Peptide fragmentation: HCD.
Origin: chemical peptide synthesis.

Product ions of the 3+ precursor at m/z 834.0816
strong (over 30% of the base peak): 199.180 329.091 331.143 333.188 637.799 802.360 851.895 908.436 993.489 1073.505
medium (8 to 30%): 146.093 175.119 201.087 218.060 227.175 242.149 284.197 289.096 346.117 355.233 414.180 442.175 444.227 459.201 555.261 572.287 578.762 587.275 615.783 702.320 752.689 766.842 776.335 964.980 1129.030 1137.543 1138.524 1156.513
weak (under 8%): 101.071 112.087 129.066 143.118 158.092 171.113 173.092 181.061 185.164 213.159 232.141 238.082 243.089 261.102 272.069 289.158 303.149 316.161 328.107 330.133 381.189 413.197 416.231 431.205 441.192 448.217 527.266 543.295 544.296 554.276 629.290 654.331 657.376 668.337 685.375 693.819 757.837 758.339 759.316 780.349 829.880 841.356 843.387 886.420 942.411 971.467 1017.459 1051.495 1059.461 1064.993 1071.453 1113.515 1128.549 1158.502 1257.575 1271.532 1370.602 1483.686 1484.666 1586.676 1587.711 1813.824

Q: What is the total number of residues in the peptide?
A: Residue count: 23.

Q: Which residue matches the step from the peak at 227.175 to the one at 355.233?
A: The match is glutamine (Q): gap 128.058, residue mass 128.059.

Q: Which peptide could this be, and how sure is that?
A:
  LIQC[+57.0215]GLLVAEETPGSRPAC[+57.0215]DTGR (confidence 0.99)

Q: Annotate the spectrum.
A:
  333.19 y3+
  802.36 y15++
  199.18 a2+
  851.90 y16++
  908.44 y17++
  993.49 y19++
  331.14 y6-H2O++
  1073.51 y20++
  637.80 y12++
  776.34 y7+
  1156.51 y11-NH3+
  587.28 y11++
  702.32 y13++
  227.18 b2+
  766.84 y14++
  1129.03 y21-NH3++
  175.12 y1+
  284.20 int(GLL)
  578.76 y11-NH3++
  444.23 int(C[+57.0215]GLL)
  355.23 b3+
  555.26 b5-NH3+
  1137.54 y21++
  289.10 int(QC[+57.0215])
  964.98 y18++
  459.20 int(IQC[+57.0215]G)
  218.06 int(C[+57.0215]G)
  242.15 int(IQ)
  201.09 int(AE)
  346.12 int(QC[+57.0215]G)
  572.29 b5+
  554.28 b5-H2O+
  171.11 int(GL)
  1064.99 y20-NH3++
  185.16 int(LV-CO)
  629.29 y12-NH3++
  1257.58 y12-NH3+
  1059.46 y10-NH3+
  1586.68 y15-NH3+
  213.16 int(LV)
  173.09 int(AE-CO)
  232.14 y2+
  158.09 y1-NH3+
  448.22 y4+
  758.34 y14-H2O++ isotope
  685.38 b6+
  316.16 y3-NH3+
  101.07 Q immonium
  657.38 a6+
  843.39 y16-NH3++
  757.84 y14-H2O++
  112.09 R-NH3 immonium
  759.32 y7-NH3+
  261.10 int(QC[+57.0215]-CO)
  143.12 int(GL-CO)

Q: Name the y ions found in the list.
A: y1, y2, y3, y4, y7, y11, y12, y13, y14, y15, y16, y17, y18, y19, y20 and y21.

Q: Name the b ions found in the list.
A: b2, b3, b5 and b6.